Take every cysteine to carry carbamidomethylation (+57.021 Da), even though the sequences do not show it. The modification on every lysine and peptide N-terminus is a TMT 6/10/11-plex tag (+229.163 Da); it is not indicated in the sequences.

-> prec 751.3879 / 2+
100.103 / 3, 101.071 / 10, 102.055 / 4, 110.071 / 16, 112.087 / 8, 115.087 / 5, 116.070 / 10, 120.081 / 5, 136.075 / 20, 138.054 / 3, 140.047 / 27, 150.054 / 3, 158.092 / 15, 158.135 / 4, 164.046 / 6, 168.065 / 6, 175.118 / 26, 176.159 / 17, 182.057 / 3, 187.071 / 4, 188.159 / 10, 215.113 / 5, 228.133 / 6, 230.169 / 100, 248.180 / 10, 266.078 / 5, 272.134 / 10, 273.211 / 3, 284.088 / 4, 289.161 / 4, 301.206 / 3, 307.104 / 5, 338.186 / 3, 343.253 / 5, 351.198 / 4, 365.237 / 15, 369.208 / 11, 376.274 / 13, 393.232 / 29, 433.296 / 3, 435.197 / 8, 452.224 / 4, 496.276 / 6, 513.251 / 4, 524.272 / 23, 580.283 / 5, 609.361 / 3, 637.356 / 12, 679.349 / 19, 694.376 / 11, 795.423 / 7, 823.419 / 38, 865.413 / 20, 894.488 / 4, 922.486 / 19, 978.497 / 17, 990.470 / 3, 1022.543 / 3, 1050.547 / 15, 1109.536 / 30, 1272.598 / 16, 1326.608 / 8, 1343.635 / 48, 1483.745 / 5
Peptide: YMLGEVQYGGR (prob. 90%); YMIGEVQYGGR (prob. 5%)
Elemental formula: C64[13C]4H105N16[15N]O19S
Monoisotopic mass: 1500.7598 Da
Precursor mass error: +1.0 ppm
Cleavages seen: 9 of 10
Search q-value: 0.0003
Precursor neutral mass: 1500.761 Da
Stretches of unproven order: none
Fragment annotation (top candidate): 101.071 (immonium Q) | 102.055 (immonium E) | 112.087 (immonium R-NH3) | 136.075 (immonium Y) | 158.092 (y1-NH3) | 175.118 (y1) | 187.071 (internal GE) | 215.113 (y2-NH3) | 228.133 (internal VQ) | 230.169 (cleaved tag) | 272.134 (y3-NH3) | 289.161 (y3) | 365.237 (a1) | 393.232 (b1) | 435.197 (y4-NH3) | 452.224 (y4) | 496.276 (a2) | 524.272 (b2) | 580.283 (y5) | 609.361 (a3) | 637.356 (b3) | 679.349 (y6) | 694.376 (b4) | 795.423 (a5) | 823.419 (b5) | 865.413 (y8) | 894.488 (a6) | 922.486 (b6) | 978.497 (y9) | 1050.547 (b7) | 1109.536 (y10)

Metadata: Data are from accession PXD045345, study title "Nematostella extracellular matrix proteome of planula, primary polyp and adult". Organism(s): Nematostella vectensis. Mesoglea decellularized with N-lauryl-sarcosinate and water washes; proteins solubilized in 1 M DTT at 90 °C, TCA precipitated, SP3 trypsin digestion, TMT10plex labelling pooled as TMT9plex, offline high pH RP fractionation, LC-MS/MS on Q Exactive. Conditions of this sample: material: decellularized mesoglea (extracellular matrix). Enzyme used for proteolysis: trypsin. Measured on Q Exactive.